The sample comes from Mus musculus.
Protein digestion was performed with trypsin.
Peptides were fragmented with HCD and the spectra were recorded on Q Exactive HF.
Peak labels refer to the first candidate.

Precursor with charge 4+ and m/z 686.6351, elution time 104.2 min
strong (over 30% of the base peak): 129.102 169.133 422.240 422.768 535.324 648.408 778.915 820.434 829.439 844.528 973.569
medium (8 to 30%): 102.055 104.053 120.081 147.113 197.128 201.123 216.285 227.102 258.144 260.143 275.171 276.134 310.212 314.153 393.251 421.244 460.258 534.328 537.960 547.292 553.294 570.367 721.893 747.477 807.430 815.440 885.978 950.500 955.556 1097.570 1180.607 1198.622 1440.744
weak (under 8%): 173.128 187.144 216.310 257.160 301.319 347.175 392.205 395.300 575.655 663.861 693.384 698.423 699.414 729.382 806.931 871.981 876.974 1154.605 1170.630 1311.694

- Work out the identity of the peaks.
  147.113 (y1), 275.171 (y2), 422.240 (y3), 535.324 (y4), 648.408 (y5), 747.477 (y6), 844.528 (y7), 422.768 (y7^2), 973.569 (y8), 201.123 (b2), 460.258 (b4), 392.205 (b7^2), 693.384 (b12^2), 721.893 (b13^2), 778.915 (b14^2), 829.439 (b15^2), 553.294 (b15^3), 885.978 (b16^2), 950.500 (b17^2), 129.102 (y1-H2O), 257.160 (y2-H2O), 258.144 (y2-NH3), 955.556 (y8-H2O), 314.153 (b3-H2O), 820.434 (b15-H2O^2), 876.974 (b16-H2O^2), 173.128 (a2), 169.133 (int PV-CO), 197.128 (int PV), 227.102 (int PE), 260.143 (int MK), 276.134 (int FQ), 310.212 (int PVI), 347.175 (int SMK), 570.367 (int PVILF), 698.423 (int PVILFQ), 102.055 (Imm-E), 104.053 (Imm-M), 120.081 (Imm-F)

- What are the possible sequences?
  1) LSMKPEPLFRSVGNTIEPVILFQK, probability 0.99

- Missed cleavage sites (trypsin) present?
  The peptide has 1, after R10.

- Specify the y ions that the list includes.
  y1, y2, y3, y4, y5, y6, y7 and y8.

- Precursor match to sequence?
  Calculation gives m/z 686.6358, hence an error of -1.1 ppm.

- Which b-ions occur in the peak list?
  b2, b4, b7, b12, b13, b14, b15, b16 and b17.